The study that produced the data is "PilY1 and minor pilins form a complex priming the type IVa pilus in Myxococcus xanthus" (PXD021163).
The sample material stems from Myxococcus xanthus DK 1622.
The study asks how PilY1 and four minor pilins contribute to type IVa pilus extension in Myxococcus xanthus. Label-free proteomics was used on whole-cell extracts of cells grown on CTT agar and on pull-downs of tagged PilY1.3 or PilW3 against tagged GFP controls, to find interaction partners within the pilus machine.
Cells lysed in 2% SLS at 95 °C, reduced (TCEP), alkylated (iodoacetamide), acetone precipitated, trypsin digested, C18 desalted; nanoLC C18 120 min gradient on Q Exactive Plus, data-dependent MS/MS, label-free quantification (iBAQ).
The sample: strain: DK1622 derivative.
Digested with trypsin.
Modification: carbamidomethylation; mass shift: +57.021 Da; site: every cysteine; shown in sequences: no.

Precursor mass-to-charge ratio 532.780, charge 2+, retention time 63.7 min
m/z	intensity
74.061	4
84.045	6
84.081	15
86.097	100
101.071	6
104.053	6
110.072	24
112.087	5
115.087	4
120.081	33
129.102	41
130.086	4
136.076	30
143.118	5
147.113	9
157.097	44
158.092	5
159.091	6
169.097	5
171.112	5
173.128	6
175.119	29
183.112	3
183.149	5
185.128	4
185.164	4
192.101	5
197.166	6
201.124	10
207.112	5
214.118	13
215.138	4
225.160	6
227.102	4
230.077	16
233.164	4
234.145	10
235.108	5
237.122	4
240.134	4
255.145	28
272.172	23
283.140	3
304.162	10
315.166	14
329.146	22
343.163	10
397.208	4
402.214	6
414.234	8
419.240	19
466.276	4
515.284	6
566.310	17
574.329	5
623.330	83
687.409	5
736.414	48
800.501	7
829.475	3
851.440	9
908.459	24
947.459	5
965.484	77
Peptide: VGGDLGFFPR - 0.99
Modifications: none; Elemental formula: C50H73N13O13; Calculated mass: 1063.5451 Da; Taxon: Myxococcus xanthus; Precursor neutral mass: 1063.545 Da
Matched peaks:
74.061	4	unassigned
84.045	6	unassigned
84.081	15	unassigned
86.097	100	imm. L/I
101.071	6	unassigned
104.053	6	unassigned
110.072	24	unassigned
112.087	5	imm. R-NH3
115.087	4	unassigned
120.081	33	imm. F
129.102	41	a2
130.086	4	unassigned
136.076	30	unassigned
143.118	5	internal-LG-CO
147.113	9	unassigned
157.097	44	b2
158.092	5	y1-NH3
159.091	6	unassigned
169.097	5	unassigned
171.112	5	internal-LG
173.128	6	unassigned
175.119	29	y1
183.112	3	unassigned
183.149	5	unassigned
185.128	4	unassigned
185.164	4	unassigned
192.101	5	unassigned
197.166	6	unassigned
201.124	10	unassigned
207.112	5	unassigned
214.118	13	b3
215.138	4	unassigned
225.160	6	unassigned
227.102	4	unassigned
230.077	16	internal-GGD
233.164	4	unassigned
234.145	10	unassigned
235.108	5	unassigned
237.122	4	unassigned
240.134	4	unassigned
255.145	28	y2-NH3
272.172	23	y2
283.140	3	unassigned
304.162	10	unassigned
315.166	14	unassigned
329.146	22	b4
343.163	10	internal-GGDL
397.208	4	unassigned
402.214	6	y3-NH3
414.234	8	unassigned
419.240	19	y3
466.276	4	unassigned
515.284	6	unassigned
566.310	17	y4
574.329	5	unassigned
623.330	83	y5
687.409	5	unassigned
736.414	48	y6
800.501	7	unassigned
829.475	3	unassigned
851.440	9	y7
908.459	24	y8
947.459	5	unassigned
965.484	77	y9